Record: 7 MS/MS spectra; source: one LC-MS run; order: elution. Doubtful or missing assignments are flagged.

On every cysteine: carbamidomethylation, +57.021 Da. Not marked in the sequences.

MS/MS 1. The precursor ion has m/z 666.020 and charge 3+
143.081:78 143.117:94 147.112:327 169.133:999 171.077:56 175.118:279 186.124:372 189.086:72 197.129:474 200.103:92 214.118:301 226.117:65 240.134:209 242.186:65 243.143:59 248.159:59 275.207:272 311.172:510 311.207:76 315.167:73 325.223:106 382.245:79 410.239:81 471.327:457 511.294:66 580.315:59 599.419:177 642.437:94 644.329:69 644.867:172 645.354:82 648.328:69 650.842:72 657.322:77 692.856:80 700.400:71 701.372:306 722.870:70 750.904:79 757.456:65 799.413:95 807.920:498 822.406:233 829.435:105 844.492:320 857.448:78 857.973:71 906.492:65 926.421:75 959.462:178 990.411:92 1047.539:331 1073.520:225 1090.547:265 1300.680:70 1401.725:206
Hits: unidentified

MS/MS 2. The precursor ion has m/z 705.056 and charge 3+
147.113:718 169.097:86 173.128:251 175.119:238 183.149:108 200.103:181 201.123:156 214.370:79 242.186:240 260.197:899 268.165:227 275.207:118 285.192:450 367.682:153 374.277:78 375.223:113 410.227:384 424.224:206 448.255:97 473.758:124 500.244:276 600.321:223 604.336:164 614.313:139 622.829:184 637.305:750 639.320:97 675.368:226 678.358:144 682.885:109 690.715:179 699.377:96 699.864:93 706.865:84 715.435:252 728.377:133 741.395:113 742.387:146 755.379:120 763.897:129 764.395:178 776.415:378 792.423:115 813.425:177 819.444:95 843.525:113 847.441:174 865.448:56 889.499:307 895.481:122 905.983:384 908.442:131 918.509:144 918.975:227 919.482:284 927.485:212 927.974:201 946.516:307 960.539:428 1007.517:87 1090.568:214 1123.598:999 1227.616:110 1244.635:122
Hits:
1. VERDHPLVSGHK(carb)GAVLDIK - highly likely
Mods: carbamylation on K12
Fragment ions:
147.113  y1 +K
260.197  y2 +I
375.223  y3 +D
715.435  y7
500.244  b4
637.305  b5 +H
367.682  b6++ +P
847.441  b7 +L
424.224  b7++
946.516  b8 +V
473.758  b8++
1090.568  b10 +SG
1227.616  b11 +H
614.313  b11++
699.864  b12++ +K(carb)
728.377  b13++ +G
763.897  b14++ +A
813.425  b15++ +V
927.485  b17++ +LD
242.186  y2-H2O
755.379  b14-NH3++
918.975  b17-NH3++
201.123  a2
819.444  a7
918.509  a8
699.377  parent-NH3+++
764.395  b14++ 13C
919.482  b17-NH3++ 13C

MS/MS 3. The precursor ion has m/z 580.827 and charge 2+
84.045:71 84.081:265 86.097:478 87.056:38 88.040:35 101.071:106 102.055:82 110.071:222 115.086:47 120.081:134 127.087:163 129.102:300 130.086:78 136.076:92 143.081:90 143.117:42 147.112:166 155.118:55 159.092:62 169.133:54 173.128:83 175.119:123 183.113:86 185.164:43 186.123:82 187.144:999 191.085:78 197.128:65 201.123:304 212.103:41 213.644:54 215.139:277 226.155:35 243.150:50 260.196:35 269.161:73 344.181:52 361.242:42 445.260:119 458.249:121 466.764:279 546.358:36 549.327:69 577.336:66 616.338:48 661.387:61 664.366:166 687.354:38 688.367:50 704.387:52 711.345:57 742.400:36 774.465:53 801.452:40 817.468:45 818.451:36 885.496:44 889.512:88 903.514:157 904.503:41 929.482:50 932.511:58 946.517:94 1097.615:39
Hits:
1. TIELDGK(carb)TIK - more likely than not
Fragment ions:
147.112  y1 +K
260.196  y2 +I
361.242  y3 +T
704.387  y6 +DGK(carb)
817.468  y7 +L
946.517  y8 +E
215.139  b2 +TI
344.181  b3 +E
129.102  y1-H2O
130.086  y1-NH3
929.482  y8-NH3
197.128  b2-H2O
187.144  a2
84.045  immonium E-H2O
84.081  immonium K-NH3
86.097  immonium L/I
88.040  immonium D
102.055  immonium E

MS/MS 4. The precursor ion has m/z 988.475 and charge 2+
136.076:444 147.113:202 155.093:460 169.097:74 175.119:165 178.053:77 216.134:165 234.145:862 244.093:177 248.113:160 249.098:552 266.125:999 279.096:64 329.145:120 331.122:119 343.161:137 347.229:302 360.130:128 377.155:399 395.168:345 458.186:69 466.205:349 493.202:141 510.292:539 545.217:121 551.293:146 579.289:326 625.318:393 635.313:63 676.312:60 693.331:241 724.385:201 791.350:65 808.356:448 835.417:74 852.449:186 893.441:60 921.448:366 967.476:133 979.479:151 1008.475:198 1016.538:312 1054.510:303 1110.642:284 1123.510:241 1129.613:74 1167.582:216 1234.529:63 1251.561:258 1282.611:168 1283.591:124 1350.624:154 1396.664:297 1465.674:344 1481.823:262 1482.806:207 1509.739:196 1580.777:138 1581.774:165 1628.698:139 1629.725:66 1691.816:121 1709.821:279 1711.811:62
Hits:
1. HQEALNDLSDQVDYLSK isolated at M+1 - almost certain
Mods: none
Fragment ions:
147.113  y1 +K
234.145  y2 +S
347.229  y3 +L
510.292  y4 +Y
625.318  y5 +D
724.385  y6 +V
852.449  y7 +Q
967.476  y8 +D
1054.510  y9 +S
1167.582  y10 +L
1282.611  y11 +D
1396.664  y12 +N
1509.739  y13 +L
1580.777  y14 +A
1709.821  y15 +E
266.125  b2 +HQ
395.168  b3 +E
466.205  b4 +A
579.289  b5 +L
693.331  b6 +N
808.356  b7 +D
921.448  b8 +L
1008.475  b9 +S
1123.510  b10 +D
1251.561  b11 +Q
1350.624  b12 +V
1465.674  b13 +D
1628.698  b14 +Y
216.134  y2-H2O
835.417  y7-NH3
1691.816  y15-H2O
248.113  b2-H2O
249.098  b2-NH3
377.155  b3-H2O
676.312  b6-NH3
1234.529  b11-NH3
551.293  a5
244.093  internal DQ
279.096  internal DY
329.145  internal QEA
331.122  internal SDQ
343.161  internal LND
458.186  internal DQVD
136.076  immonium Y
1581.774  y14 13C

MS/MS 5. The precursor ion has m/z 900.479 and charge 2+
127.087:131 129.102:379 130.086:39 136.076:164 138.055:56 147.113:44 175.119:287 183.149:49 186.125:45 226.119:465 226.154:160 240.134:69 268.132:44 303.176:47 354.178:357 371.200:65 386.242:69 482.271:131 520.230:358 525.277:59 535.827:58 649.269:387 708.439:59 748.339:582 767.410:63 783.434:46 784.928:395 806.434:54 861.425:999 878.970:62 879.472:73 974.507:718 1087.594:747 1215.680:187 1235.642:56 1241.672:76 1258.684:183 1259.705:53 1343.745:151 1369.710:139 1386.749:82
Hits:
1. TSPQQK(carb)LIIVEGCQR - highly likely
2. (carb)-TSPQQKLIIVEGCQR - less likely
The doubt is over which residue is modified.
Mods: carbamylation on K6
Fragment ions (top candidate):
175.119  y1 +R
303.176  y2 +Q
520.230  y4 +GC
649.269  y5 +E
748.339  y6 +V
861.425  y7 +I
974.507  y8 +I
1087.594  y9 +L
1258.684  y10 +K(carb)
1386.749  y11 +Q
806.434  y13++ +PQ
1241.672  y10-NH3
1369.710  y11-NH3
268.132  b3-H2O
226.119  internal PQ
354.178  internal PQQ
525.277  internal PQQK(carb)

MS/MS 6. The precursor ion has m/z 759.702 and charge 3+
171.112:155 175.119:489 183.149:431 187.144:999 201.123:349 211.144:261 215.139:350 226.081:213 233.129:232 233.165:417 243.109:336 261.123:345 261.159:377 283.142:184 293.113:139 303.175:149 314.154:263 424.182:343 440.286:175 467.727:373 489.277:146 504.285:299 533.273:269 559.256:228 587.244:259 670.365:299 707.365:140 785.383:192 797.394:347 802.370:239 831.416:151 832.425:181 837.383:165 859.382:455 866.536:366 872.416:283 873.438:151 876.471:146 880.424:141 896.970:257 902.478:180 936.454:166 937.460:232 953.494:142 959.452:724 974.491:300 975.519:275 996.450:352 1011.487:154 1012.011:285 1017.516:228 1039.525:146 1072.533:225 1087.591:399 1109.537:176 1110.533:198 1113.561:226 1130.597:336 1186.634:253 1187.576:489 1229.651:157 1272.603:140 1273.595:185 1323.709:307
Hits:
1. AVN(deam)QMAGALFYLHGPGDTEQR isolated at M+1 - about even
2. AVNQMAGALFYLHGPGDTEQR isolated at M+2 - less likely
3. AVNQ(deam)MAGALFYLHGPGDTEQR isolated at M+1 - less likely
Deamidation and a 13C precursor both add about 1 Da.
Fragment ions (top candidate):
175.119  y1 +R
303.175  y2 +Q
533.273  y4 +TE
802.370  y7 +PGD
859.382  y8 +G
996.450  y9 +H
1109.537  y10 +L
1272.603  y11 +Y
171.112  b2 +AV
872.416  b17++
1110.533  y10 13C
1273.595  y11 13C

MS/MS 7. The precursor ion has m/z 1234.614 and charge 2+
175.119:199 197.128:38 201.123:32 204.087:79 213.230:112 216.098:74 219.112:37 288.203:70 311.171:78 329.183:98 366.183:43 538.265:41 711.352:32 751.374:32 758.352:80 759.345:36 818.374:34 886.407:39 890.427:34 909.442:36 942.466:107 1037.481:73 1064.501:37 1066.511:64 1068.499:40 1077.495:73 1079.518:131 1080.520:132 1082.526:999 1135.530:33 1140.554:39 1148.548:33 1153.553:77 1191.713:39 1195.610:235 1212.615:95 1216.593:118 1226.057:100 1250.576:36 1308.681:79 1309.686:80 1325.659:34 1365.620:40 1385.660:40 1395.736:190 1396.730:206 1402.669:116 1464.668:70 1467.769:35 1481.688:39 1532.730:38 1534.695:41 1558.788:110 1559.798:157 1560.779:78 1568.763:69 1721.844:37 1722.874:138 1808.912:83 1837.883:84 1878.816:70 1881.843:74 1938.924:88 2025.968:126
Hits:
1. ISQLSTDYYSLIPVQGYAYER isolated at M+2 - almost certain
Mods: none
Fragment ions:
175.119  y1 +R
538.265  y4 +AYE
758.352  y6 +GY
886.407  y7 +Q
1082.526  y9 +PV
1195.610  y10 +I
1308.681  y11 +L
1395.736  y12 +S
1558.788  y13 +Y
1721.844  y14 +Y
201.123  b2 +IS
329.183  b3 +Q
1064.501  y9-H2O
311.171  b3-H2O
890.427  b8-H2O
1309.686  y11 13C
1396.730  y12 13C
1559.798  y13 13C

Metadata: Sample source (organism): Dreissena polymorpha. The sample was digested using trypsin. The instrument used was Q Exactive.